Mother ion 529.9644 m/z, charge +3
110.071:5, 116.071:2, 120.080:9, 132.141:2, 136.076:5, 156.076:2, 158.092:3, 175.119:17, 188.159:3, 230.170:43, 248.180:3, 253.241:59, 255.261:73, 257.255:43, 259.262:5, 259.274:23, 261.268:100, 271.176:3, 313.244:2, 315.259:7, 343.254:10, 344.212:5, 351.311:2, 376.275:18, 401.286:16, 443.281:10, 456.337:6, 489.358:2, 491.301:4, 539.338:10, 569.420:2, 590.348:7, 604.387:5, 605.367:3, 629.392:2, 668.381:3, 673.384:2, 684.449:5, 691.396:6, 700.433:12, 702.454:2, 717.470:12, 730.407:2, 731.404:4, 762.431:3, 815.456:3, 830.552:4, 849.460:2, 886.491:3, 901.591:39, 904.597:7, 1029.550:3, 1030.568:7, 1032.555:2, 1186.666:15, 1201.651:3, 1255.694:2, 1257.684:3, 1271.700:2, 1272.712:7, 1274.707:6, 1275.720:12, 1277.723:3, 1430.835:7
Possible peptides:
  [TMT6plex]-NVFTASAEYK[TMT6plex] (confidence 0.90)
Modifications: a TMT 6/10/11-plex tag on the N-terminus and a TMT 6/10/11-plex tag on K10
Elemental formula: C67[13C]8H116N14[15N]2O21
Calculated monoisotopic mass: 1586.8710 Da
Precursor mass error: +0.2 ppm
Bonds covered: 9 of 9
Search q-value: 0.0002
From protein: Transglutaminase-like domain-containing protein (MGAL_10B086807, A0A8B6H439)
Precursor neutral mass: 1586.871 Da
Assigned peaks: y1 +K[TMT6plex] (376.275), y2 +Y (539.338), y3 +E (668.381), b1 +[TMT6plex]-N (344.212), b2 +V (443.281), b3 +F (590.348), b4 +T (691.396), b5 +A (762.431), b6 +S (849.460), b4-H2O (673.384), imm(F) (120.080), imm(Y) (136.076), cleaved tag (230.170)

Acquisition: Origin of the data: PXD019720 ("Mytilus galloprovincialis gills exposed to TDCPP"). The analysed material came from Mytilus galloprovincialis. Sample conditions: run type: fraction series; material: gills; mixed conditions: control, solvent control (acetone) and TDCPP 10 µg/L at 7 and 28 days; extract: high pH reversed-phase peptide fraction; fraction: fraction 6. Digestion protease: trypsin. Instrument of acquisition: LTQ Orbitrap Elite.